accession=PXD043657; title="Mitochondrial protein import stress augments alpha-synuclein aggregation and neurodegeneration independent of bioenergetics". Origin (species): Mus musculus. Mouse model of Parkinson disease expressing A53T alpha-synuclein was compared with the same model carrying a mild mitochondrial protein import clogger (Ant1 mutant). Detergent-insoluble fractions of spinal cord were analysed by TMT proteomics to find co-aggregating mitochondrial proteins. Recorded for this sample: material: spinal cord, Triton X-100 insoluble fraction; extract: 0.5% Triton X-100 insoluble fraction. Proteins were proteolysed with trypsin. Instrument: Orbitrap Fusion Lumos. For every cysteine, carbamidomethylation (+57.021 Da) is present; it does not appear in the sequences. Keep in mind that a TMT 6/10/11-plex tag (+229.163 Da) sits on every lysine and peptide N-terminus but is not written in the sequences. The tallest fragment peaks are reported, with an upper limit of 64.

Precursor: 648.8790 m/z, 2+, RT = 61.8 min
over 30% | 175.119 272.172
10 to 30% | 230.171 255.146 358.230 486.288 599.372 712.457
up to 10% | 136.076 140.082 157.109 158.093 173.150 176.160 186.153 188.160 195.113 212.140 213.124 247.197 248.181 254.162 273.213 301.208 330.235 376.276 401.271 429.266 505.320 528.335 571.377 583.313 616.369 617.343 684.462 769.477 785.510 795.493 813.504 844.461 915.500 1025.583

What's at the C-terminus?
Arginine, written R.

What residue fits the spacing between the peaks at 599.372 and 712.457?
Measured gap 113.085 versus residue mass 113.084: a match to leucine or isoleucine (L/I).

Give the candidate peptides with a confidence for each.
QAGLLTPDPR
Match confidence: 99%

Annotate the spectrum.
y1-H2O at 157.109; y1-NH3 at 158.093; y1 at 175.119; whole tag at 230.171; y2-H2O at 254.162; y2-NH3 at 255.146; y2 at 272.172; a1 at 330.235; b1 at 358.230; a2 at 401.271; b2 at 429.266; b3 at 486.288; a4 at 571.377; b4 at 599.372; a5 at 684.462; b5 at 712.457; a6 at 785.510; b6-H2O at 795.493; b6 at 813.504; b8 at 1025.583

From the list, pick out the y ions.
y1 and y2.

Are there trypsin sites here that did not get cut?
Missed cleavages: none.

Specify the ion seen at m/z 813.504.
It is b6 at m/z 813.504: the first 6 residues (QAGLLT), charge 1+.